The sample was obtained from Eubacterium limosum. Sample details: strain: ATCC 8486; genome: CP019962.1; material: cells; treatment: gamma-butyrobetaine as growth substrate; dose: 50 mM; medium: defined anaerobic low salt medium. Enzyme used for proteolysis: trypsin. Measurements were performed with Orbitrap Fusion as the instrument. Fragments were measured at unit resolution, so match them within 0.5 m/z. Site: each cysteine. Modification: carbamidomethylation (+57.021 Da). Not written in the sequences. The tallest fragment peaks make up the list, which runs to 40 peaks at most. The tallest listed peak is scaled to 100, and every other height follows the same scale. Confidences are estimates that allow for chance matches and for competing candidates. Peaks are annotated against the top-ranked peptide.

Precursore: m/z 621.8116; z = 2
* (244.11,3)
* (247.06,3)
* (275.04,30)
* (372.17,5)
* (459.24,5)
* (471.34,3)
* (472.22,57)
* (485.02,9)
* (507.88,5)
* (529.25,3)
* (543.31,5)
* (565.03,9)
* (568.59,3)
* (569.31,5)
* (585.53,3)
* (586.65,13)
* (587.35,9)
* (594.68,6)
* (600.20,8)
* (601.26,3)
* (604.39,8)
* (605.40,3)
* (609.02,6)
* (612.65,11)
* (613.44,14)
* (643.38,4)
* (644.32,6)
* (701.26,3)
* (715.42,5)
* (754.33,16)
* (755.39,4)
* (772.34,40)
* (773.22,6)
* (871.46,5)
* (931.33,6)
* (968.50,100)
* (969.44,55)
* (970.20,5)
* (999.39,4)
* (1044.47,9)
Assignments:
244.11  y(2) +PK
459.24  y(5) +SGA
643.38  y(7) +AI
772.34  y(8) +E
968.50  y(10) +PV
485.02  y(10)^2
565.03  y(11)^2 +C
275.04  b(2) +NC
600.20  b(5) +PVE
999.39  b(10)
754.33  y(8)-H2O
247.06  a(2)
612.65  precursor-H2O^2
601.26  b(5) isotope
773.22  y(8) isotope
969.44  y(10) isotope
Plausible peptides:
1) NCPVEAISGAPK - very high, 99%
Modifications: only the fixed ones | Formula: C52H87N15O18S | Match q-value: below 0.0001 | Measured neutral mass: 1241.609 Da | Residues the ladder does not order: P3-V4, A6-I7, S8-A10, P11-K12